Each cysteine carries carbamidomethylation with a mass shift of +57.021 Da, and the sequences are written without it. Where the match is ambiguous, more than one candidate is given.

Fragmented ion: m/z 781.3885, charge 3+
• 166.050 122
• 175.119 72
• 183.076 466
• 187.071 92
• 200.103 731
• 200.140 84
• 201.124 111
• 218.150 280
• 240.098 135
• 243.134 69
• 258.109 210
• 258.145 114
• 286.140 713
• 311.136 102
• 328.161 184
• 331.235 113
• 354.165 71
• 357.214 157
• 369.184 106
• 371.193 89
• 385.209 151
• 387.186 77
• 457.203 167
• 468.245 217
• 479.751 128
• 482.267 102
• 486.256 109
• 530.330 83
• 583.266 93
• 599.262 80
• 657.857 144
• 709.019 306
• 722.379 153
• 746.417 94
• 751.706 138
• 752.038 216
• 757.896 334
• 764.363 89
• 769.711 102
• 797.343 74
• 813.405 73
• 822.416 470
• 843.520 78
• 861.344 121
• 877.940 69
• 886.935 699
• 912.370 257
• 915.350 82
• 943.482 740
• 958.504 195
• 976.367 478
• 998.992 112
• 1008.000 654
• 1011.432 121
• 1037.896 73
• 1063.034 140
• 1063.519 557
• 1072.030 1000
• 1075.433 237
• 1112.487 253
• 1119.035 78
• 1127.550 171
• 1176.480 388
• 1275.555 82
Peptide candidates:
#1 AQQELEEAEERADLAEQAIAK	very high
Modifications: none
Theoretical neutral mass: 2341.1397 Da
Intensity explained: 60%
Cleavages seen: 11 of 20
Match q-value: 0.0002
Residues the ladder does not order: A1-Q2, E10-E16, Q17-A18, A20-K21
Explained peaks: y(2) +AK at 218.150, y(3) +I at 331.235, y(5) +QA at 530.330, y(12)²⁺ at 657.857, y(13)²⁺ +E at 722.379, y(14)²⁺ +A at 757.896, y(15)²⁺ +E at 822.416, y(16)²⁺ +E at 886.935, y(17)²⁺ +L at 943.482, y(18)²⁺ +E at 1008.000, y(19)²⁺ +Q at 1072.030, b(2) +AQ at 200.103, b(3) +Q at 328.161, b(4) +E at 457.203, y(2)-H2O at 200.140, y(2)-NH3 at 201.124, y(15)-H2O²⁺ at 813.405, y(16)-H2O²⁺ at 877.940, y(18)-H2O²⁺ at 998.992, y(19)-H2O²⁺ at 1063.034, y(19)-NH3²⁺ at 1063.519, y(20)-NH3²⁺ at 1127.550, b(2)-NH3 at 183.076, b(3)-NH3 at 311.136, b(9)-NH3 at 1011.432, internal-AD at 187.071, internal-QE-H2O at 240.098, internal-EL at 243.134, internal-QE at 258.109, internal-QEL at 371.193

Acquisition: The biological source of the sample is Psylliodes chrysocephalus. Experimental condition: material: whole body, adult females (pool of 4). The proteins had been digested by trypsin. The mass spectrometer used was Q Exactive, with HCD as the fragmentation method.